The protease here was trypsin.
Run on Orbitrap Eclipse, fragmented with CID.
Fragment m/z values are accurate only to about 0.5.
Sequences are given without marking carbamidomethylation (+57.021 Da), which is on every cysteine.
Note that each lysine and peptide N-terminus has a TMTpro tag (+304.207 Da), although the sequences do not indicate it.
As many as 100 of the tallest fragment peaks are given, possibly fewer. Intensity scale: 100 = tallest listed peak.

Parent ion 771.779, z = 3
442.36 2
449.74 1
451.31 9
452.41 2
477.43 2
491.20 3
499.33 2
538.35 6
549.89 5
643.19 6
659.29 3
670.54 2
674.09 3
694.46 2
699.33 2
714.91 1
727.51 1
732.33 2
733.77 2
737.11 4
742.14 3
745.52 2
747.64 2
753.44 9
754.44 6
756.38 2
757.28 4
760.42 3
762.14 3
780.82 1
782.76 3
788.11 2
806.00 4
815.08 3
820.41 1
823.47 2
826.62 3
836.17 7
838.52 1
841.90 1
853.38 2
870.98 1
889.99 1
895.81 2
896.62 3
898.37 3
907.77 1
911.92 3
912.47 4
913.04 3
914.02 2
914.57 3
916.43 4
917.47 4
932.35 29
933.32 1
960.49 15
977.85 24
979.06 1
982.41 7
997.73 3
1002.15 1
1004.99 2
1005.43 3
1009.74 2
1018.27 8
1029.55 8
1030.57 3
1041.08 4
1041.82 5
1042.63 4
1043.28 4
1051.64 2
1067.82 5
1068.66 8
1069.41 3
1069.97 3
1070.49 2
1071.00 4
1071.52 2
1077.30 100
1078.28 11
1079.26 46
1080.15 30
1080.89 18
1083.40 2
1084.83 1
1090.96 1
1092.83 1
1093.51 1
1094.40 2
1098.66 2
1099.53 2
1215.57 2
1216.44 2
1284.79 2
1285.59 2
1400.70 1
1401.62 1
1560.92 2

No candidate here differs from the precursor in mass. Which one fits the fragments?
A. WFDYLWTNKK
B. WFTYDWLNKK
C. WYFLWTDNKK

A, namely WFDYLWTNKK.

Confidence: almost certain, 99%
Fragment annotation:
451.31  y1
452.41  y1 isotope
491.20  b1
549.89  y4^2+
643.19  y5^2+
753.44  b3
754.44  b3 isotope
898.37  b4-H2O
916.43  b4
932.35  b9^2+
997.73  y3
1029.55  b5
1030.57  b5 isotope
1080.89  y4-H2O
1098.66  y4